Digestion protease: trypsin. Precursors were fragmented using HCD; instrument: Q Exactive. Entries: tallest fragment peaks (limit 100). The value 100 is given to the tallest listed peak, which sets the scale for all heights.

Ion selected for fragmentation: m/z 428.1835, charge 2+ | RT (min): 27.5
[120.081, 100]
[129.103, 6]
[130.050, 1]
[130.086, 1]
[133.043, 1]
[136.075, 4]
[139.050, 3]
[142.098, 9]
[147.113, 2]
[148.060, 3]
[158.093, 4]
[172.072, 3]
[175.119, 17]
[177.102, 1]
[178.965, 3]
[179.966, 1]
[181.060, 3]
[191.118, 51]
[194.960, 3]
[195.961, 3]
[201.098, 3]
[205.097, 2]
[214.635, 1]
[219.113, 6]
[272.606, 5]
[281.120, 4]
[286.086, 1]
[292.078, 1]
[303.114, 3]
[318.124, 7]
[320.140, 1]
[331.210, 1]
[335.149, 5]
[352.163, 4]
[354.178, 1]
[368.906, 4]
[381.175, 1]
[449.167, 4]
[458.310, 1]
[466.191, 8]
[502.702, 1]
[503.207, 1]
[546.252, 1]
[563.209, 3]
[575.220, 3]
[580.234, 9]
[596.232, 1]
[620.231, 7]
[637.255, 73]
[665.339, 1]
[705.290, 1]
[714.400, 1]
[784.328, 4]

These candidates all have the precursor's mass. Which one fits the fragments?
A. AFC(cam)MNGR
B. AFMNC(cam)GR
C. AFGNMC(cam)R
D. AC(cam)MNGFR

Candidate C. The b and y ions that match come to 4 for A, 4 for B, 7 for C and 2 for D.

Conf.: 99%
Fragment ions: 120.081 = imm. F, 133.043 = imm. C(cam), 158.093 = y1-NH3, 172.072 = internal GN, 175.119 = y1, 177.102 = internal FG-CO, 191.118 = a2, 205.097 = internal FG, 219.113 = b2, 292.078 = internal MC(cam), 303.114 = internal GNM, 318.124 = y2-NH3, 335.149 = y2, 449.167 = y3-NH3, 466.191 = y3, 503.207 = b5-H2O, 563.209 = y4-NH3, 580.234 = y4, 620.231 = y5-NH3, 637.255 = y5, 784.328 = y6